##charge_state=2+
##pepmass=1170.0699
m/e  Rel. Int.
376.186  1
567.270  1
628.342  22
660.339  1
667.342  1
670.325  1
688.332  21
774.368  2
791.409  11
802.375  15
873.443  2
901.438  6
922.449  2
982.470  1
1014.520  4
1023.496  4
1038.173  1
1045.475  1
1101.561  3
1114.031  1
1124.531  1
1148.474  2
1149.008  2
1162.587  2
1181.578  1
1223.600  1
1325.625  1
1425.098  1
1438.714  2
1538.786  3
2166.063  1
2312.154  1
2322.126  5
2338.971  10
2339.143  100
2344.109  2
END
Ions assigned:
628.342: y6
660.339: a6
670.325: b6-H2O
688.332: b6
774.368: y7-NH3
791.409: y7
802.375: b7
873.443: a8
901.438: b8
922.449: y8
1014.520: b9
1023.496: y9
1101.561: b10
1124.531: y10
1181.578: y11
1325.625: y13
1438.714: y14
2339.143: precursor
Best candidate: KDLYAN[Ammonia-loss]NVLSGGTTMYPGIADR 0.55 or KDLYANN[Ammonia-loss]VLSGGTTMYPGIADR 0.10
Too few site-determining ions to place the modification firmly.
Observed mass: 2338.125 Da

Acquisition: The specimen is from Homo sapiens. Digest: trypsin. Acquisition instrument: timsTOF Pro. Multiply charged fragments may be listed at their singly charged m/z, since the data were charge-deconvoluted.